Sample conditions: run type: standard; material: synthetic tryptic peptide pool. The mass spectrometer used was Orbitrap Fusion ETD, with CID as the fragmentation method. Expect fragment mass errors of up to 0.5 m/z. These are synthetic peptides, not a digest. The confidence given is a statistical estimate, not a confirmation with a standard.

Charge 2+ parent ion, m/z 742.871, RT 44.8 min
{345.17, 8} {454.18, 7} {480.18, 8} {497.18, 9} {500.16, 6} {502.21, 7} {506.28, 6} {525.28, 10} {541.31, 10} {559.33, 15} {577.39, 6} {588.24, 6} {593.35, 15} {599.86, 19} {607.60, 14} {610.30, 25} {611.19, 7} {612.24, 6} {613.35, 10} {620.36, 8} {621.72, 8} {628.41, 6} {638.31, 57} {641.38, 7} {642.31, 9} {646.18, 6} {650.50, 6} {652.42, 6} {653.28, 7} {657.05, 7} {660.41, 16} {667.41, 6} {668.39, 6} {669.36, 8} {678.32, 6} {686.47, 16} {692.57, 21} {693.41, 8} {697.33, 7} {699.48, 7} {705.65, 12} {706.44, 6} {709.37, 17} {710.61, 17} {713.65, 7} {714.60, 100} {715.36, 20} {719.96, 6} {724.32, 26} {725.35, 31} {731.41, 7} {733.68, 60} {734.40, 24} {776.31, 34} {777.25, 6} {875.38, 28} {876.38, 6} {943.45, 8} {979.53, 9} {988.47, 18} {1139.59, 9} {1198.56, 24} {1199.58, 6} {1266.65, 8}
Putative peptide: DGNPIIVYLHGSAE
ID confidence: 99%
PTMs: none
Matched intensity: 36%
Bond coverage: 8 of 13
Matched peaks: y4-H2O at 345.17, b5-NH3 at 480.18, b5 at 497.18, y5 at 500.16, b6-NH3 at 593.35, y11^2+ at 599.86, b6 at 610.30, b6 isotope at 611.19, y6 at 613.35, y12^2+ at 657.05, b7 at 709.37, parent-H2O^2+ at 733.68, y7 at 776.31, y7 isotope at 777.25, y8 at 875.38, y8 isotope at 876.38, y9 at 988.47, y11 at 1198.56, y11 isotope at 1199.58, b12 at 1266.65